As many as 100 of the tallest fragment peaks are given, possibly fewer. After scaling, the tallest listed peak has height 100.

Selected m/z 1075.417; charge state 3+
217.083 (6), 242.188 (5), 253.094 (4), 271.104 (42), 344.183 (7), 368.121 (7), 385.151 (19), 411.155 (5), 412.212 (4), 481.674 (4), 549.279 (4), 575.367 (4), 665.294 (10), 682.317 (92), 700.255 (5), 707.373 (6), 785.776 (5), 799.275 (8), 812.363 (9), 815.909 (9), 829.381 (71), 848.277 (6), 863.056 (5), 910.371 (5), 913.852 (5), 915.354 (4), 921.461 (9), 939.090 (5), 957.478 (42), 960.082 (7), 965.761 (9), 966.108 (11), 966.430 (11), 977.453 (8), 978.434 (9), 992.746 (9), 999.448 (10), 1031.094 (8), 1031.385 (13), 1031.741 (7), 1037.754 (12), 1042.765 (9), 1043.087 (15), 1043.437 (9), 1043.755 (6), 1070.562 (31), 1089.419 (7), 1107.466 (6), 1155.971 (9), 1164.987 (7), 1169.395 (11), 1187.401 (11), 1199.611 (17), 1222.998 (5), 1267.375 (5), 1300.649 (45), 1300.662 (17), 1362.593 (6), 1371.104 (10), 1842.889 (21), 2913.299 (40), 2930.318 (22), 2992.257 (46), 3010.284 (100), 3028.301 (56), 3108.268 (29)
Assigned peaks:
271.10: y2 +HD
385.15: y3 +N
682.32: y6 +PSI
829.38: y7 +F
957.48: y8 +K
1070.56: y9 +L
1199.61: y10 +E
1300.65: y11 +T
707.37: y12 2+ +I
921.46: y16 2+
217.08: b2 +DT
481.67: b8 2+
253.09: y2-H2O
368.12: y3-NH3
665.29: y6-NH3
812.36: y7-NH3
1223.00: b21-H3PO4 2+
1042.77: p-H3PO4 3+
242.19: internal-LK
344.18: internal-EIT
549.28: internal-PSINH
Rank 1: DTYS(ph)DRSGSS(ph)S(ph)PDSEITELKFPSINHD
Est. probability: 15%
Next best: DTYS(ph)DRS(ph)GSSS(ph)PDSEITELKFPSINHD (10%); DTYS(ph)DRSGS(ph)SS(ph)PDSEITELKFPSINHD (10%); DTY(ph)S(ph)DRSGSSS(ph)PDSEITELKFPSINHD (5%)
The fragments leave the site open.
Precursor neutral mass: 3223.229 Da

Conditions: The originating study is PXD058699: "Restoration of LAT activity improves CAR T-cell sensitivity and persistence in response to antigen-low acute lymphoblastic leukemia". The sample was taken from Homo sapiens. The proteins had been digested by trypsin. Data acquired on Q Exactive HF-X. Where isotope peaks gave a fragment's charge, it was converted to its singly charged m/z.